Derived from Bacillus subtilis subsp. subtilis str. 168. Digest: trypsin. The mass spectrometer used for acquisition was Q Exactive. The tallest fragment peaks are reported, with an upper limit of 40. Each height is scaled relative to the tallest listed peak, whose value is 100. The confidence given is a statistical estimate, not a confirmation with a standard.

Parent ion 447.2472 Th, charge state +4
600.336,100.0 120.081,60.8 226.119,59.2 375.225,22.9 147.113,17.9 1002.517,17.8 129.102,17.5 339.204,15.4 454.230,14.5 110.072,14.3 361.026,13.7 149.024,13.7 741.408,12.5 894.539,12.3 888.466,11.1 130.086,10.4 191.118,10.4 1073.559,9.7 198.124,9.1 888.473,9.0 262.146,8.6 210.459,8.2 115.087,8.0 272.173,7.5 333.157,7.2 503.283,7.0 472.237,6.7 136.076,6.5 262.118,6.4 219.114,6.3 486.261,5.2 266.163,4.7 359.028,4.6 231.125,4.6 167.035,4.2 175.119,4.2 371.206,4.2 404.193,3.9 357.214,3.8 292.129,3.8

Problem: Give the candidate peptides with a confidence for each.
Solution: {"KHYQIAFNAIPQIDK": "confident, 99%"}

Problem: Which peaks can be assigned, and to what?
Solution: 600.336 is y5; 120.081 is immonium F; 226.119 is int. PQ; 375.225 is y3; 147.113 is y1; 1002.517 is b8; 129.102 is y1-H2O; 339.204 is int. IPQ; 454.230 is int. PQID; 110.072 is immonium H; 741.408 is b6; 130.086 is y1-NH3; 191.118 is int. AF-CO; 1073.559 is b9; 198.124 is int. PQ-CO; 888.473 is b7; 333.157 is int. AFN; 503.283 is y4; 136.076 is immonium Y; 262.118 is int. FN; 219.114 is int. AF; 486.261 is y4-NH3; 266.163 is b2; 371.206 is b6^2; 404.193 is int. AFNA; 357.214 is y6^2; 292.129 is int. YQ

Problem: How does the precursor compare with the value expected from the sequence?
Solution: Error in ppm: +1.3 (calculated m/z 447.2466).

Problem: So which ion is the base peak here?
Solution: Peak at m/z 600.336, assigned y5: the last 5 residues (PQIDK), charge 1+.

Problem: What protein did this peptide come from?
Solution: Aspartate-semialdehyde dehydrogenase (asd, Q04797), residues 195 to 209.